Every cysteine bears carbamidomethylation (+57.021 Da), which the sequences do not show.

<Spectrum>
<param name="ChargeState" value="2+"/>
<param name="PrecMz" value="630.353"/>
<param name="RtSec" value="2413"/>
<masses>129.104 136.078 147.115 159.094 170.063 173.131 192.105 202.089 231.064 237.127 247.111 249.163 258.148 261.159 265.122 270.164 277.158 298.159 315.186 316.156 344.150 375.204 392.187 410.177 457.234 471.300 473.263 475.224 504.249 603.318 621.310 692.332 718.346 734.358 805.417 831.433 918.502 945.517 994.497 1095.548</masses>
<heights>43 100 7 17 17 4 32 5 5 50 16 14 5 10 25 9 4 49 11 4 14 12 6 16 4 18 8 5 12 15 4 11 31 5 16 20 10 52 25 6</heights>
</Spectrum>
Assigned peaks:
m/z 945.517: y8
m/z 298.159: b2-NH3
m/z 129.104: y1-H2O
m/z 831.433: y7-NH3
m/z 471.300: y4
m/z 159.094: immonium W
m/z 315.186: b2
m/z 473.263: y8 2+
m/z 147.115: y1
m/z 475.224: int PTFE
m/z 258.148: y2-NH3
ID: WKPTFEPVQK [0.65]; else other [0.35]

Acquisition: Sample details: material: bacterial cells; medium: meat simulation medium; time: exponential growth phase. Digestion: trypsin. The instrument in this experiment was Q Exactive HF-X; ions were fragmented by HCD.